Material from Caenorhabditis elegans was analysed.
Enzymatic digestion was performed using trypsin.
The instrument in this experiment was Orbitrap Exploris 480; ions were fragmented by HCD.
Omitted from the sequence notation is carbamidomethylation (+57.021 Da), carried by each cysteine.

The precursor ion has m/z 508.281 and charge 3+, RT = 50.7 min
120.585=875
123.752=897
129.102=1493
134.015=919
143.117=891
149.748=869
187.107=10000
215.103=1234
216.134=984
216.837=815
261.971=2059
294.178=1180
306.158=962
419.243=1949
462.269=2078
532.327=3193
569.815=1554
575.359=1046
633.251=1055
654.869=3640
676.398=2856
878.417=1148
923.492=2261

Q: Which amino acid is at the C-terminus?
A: R (arginine).

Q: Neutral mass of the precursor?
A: 1521.821 Da, found by subtracting 1.00728 from the m/z and multiplying the difference by 3.

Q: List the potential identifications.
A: DVGLSKDYILLMR (0.99)

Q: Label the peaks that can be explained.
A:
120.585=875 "?"
123.752=897 "?"
129.102=1493 "?"
134.015=919 "?"
143.117=891 "?"
149.748=869 "?"
187.107=10000 "a2"
215.103=1234 "b2"
216.134=984 "int(SK)"
216.837=815 "?"
261.971=2059 "?"
294.178=1180 "?"
306.158=962 "y2"
419.243=1949 "y3"
462.269=2078 "?"
532.327=3193 "y4"
569.815=1554 "y9 2+"
575.359=1046 "?"
633.251=1055 "?"
654.869=3640 "y11 2+"
676.398=2856 "?"
878.417=1148 "b8"
923.492=2261 "y7"

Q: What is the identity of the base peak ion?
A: It is a2 at m/z 187.107: the first 2 residues (DV), charge 1+, minus CO.

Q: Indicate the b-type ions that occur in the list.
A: b2 and b8.